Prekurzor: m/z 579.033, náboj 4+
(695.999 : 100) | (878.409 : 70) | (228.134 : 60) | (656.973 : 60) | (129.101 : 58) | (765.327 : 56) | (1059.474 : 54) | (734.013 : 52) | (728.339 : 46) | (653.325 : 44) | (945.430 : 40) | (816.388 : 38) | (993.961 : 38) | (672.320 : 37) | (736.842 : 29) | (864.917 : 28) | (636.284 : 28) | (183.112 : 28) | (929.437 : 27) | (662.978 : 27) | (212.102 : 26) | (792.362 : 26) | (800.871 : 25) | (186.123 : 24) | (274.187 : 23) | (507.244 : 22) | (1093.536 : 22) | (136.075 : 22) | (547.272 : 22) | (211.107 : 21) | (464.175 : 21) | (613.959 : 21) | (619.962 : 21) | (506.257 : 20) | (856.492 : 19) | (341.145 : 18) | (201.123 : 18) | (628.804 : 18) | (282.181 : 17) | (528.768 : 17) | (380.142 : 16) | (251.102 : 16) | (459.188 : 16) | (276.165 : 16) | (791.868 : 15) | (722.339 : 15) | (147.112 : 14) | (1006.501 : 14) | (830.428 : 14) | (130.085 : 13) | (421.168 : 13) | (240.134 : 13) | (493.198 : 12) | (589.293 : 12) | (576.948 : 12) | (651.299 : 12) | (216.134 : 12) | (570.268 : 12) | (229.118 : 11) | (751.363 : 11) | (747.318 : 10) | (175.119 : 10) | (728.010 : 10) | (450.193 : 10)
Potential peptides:
- LNVEEKQESYSKLEESGSEK, confident, 99%
Calculated monoisotopic mass: 2312.1020 Da
Explained intensity: 58%
Cleavages seen: 16 of 19
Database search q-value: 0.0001
Order not fixed by the main ion series: S16-E19
Peak labels: 147.112 y1, 507.244 y5, 636.284 y6, 765.327 y7, 878.409 y8, 1006.501 y9, 1093.536 y10, 547.272 y10++, 628.804 y11++, 672.320 y12++, 736.842 y13++, 800.871 y14++, 864.917 y15++, 576.948 y15+++, 929.437 y16++, 619.962 y16+++, 993.961 y17++, 662.978 y17+++, 695.999 y18+++, 734.013 y19+++, 228.134 b2, 129.101 y1-H2O, 130.085 y1-NH3, 747.318 y7-H2O, 791.868 y14-H2O++, 792.362 y14-NH3++, 211.107 b2-NH3, 201.123 int VE-CO, 216.134 int SK, 229.118 int VE, 251.102 int SY, 380.142 int ESY, 136.075 immonium Y

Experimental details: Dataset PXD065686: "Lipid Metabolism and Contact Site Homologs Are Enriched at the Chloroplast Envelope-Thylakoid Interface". Organism(s): Lathyrus oleraceus. Conditions of this sample: material: chloroplast membrane fraction; extract: sucrose gradient membrane fraction, in-gel tryptic digest. Proteins were digested with trypsin. Acquisition was done on Orbitrap Eclipse.